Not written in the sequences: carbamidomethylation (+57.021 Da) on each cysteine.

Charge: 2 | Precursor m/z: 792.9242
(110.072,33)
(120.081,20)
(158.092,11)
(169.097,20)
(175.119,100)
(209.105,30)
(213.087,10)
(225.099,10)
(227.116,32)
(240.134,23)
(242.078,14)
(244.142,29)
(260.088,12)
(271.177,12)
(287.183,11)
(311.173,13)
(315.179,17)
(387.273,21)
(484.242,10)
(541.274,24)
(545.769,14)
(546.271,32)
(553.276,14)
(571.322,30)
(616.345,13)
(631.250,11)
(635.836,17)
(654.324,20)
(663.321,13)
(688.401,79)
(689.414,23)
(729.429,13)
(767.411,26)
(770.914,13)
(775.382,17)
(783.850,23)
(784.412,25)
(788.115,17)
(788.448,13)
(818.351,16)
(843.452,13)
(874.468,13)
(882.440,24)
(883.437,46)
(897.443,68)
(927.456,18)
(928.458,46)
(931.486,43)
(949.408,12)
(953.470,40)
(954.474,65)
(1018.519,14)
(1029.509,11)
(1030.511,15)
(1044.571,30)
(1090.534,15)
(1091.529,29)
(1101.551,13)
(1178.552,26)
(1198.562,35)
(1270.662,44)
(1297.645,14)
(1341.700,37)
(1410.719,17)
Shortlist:
#1 SRAPELGADTAEVLR: 99%
Modifications: none
Calculated mass: 1583.8267 Da
Mass error: +4.5 ppm
Intensity explained: 45%
Bond coverage: 9 of 14
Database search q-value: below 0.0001
Protein match: Formyl-CoA transferase (FRAAL3596, Q0RJS2)
Protein positions: 376-390
Organism: Frankia alni
Residues whose order the peaks leave open: S1-R2, P4-E5, A8-D9, T10-E12
Fragment matches: [(175.119, "y1"), (688.401, "y6"), (897.443, "b9"), (1270.662, "y12"), (931.486, "y9"), (1341.700, "y13"), (1198.562, "b12"), (227.116, "b2-NH3"), (1044.571, "y10"), (244.142, "b2"), (784.412, "precursor-NH3 2+"), (541.274, "b5"), (387.273, "y3"), (169.097, "internal AP"), (1410.719, "b14"), (635.836, "y12 2+"), (315.179, "b3"), (1297.645, "b13"), (874.468, "y8"), (271.177, "y2-NH3"), (287.183, "a3"), (158.092, "y1-NH3")]
Likely interfering peptide: GSDFSHADLTGSSFR [z=2] - b3 260.088, y5 553.276, b6 631.250, y6 654.324, y7 767.411, y9 953.470, y10 1090.534

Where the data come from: The sample analysed here came from Frankia alni ACN14a. Sample details: strain: ACN14a. The protein sample was treated with trypsin for digestion. Acquired on Q Exactive.